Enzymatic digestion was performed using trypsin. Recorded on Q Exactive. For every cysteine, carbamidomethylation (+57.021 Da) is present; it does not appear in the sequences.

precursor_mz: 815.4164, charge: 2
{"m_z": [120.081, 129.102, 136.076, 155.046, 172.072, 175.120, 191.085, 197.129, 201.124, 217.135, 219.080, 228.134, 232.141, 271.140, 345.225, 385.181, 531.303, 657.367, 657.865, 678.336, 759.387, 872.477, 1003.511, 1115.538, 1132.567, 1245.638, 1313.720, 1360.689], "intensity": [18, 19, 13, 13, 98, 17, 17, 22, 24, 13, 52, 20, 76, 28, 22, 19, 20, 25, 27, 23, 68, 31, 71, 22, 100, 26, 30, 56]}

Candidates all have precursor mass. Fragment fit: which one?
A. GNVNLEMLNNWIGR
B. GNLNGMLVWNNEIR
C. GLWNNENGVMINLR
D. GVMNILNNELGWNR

A, namely GNVNLEMLNNWIGR. b and y ions matched: 12 for A, 2 for B, 1 for C and 2 for D.

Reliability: 0.90
Assignments: b2-NH3 155.046; b2 172.072; y1 175.120; int. NL 228.134; y2 232.141; b3 271.140; y3 345.225; b4 385.181; y4 531.303; y6 759.387; y7 872.477; y8 1003.511; y9-NH3 1115.538; y9 1132.567; y10 1245.638